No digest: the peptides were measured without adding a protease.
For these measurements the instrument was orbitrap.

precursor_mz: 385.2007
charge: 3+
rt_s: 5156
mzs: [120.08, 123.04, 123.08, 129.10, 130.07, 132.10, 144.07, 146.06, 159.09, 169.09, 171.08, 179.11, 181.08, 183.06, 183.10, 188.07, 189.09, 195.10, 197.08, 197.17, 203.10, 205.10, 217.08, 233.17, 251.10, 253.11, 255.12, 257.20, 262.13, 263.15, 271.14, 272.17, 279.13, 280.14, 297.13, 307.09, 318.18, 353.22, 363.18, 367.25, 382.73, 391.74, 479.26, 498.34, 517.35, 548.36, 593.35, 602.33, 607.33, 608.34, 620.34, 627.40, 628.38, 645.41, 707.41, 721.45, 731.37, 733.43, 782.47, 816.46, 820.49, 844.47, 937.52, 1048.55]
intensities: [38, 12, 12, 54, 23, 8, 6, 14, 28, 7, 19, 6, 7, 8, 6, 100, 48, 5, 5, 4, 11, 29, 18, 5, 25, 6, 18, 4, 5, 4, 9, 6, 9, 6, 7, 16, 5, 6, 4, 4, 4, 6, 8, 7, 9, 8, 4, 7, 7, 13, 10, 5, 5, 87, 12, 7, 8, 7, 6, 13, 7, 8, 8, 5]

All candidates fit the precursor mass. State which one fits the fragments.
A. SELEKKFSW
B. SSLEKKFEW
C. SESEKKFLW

Answer: C
In terms of matched b and y ions, the counts are 3 for A, 1 for B and 6 for C.

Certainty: very strong
Peaks accounted for: {"a2": 189.09, "immonium F": 120.08, "y1": 205.10, "immonium W": 159.09, "b2": 217.08, "internal KKFL": 517.35, "y7": 937.52, "y5": 721.45, "y8-H2O": 1048.55, "y2": 318.18, "y4": 593.35}